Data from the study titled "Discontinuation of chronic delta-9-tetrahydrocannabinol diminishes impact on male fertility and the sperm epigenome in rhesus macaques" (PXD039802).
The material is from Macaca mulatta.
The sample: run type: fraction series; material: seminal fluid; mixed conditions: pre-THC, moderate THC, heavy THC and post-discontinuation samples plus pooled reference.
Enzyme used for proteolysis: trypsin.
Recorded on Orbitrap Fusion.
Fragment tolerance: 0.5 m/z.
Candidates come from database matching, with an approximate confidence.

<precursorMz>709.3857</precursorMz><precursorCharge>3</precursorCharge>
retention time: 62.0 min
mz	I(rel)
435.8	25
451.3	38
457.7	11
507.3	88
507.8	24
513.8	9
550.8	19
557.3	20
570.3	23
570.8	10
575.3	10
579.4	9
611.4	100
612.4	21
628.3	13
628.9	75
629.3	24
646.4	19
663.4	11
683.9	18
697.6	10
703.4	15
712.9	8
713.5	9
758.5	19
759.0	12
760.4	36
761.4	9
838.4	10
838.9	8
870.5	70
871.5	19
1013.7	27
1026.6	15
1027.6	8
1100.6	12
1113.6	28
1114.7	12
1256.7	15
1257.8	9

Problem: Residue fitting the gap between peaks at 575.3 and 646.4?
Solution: With a residue mass of 71.0, alanine (A) matches the gap of 71.1.

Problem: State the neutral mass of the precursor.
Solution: Result 2125.135 Da; calc: (m/z − 1.00728) × 3.

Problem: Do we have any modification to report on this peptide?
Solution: Yes. On the peptide: a TMTpro tag on the N-terminus, carbamidomethylation on C14, carbamidomethylation on C16 and a TMTpro tag on K17.

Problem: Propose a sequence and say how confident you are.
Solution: (+304.21)-AGAAAGGPGVSGVC(+57.02)VC(+57.02)K(+304.21)
Match probability: 0.99

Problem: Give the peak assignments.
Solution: y4^2+ = 435.8; y1 = 451.3; b9^2+ = 457.7; b10^2+ = 507.3; y6^2+ = 513.8; b11^2+ = 550.8; b4-H2O or y7^2+ = 557.3; b12-H2O^2+ = 570.3; b4 = 575.3; b12^2+ = 579.4; y2 = 611.4; y2 isotope = 612.4; b13^2+ = 628.9; b5 = 646.4; y10^2+ = 683.9; b6 = 703.4; b15^2+ = 758.5; b7 = 760.4; b7 isotope = 761.4; b16^2+ = 838.4; y4 = 870.5; y4 isotope = 871.5; b10 = 1013.7; y6 = 1026.6; y6 isotope = 1027.6; b11 = 1100.6; y7 = 1113.6; y7 isotope = 1114.7; b13 = 1256.7; b13 isotope = 1257.8

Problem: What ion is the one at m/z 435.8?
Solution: Identity of m/z 435.8: y4^2+ - the last 4 residues (CVCK), charge 2+.

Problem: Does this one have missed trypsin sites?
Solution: It has none.

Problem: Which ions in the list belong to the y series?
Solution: y1, y2, y4, y6, y7 and y10.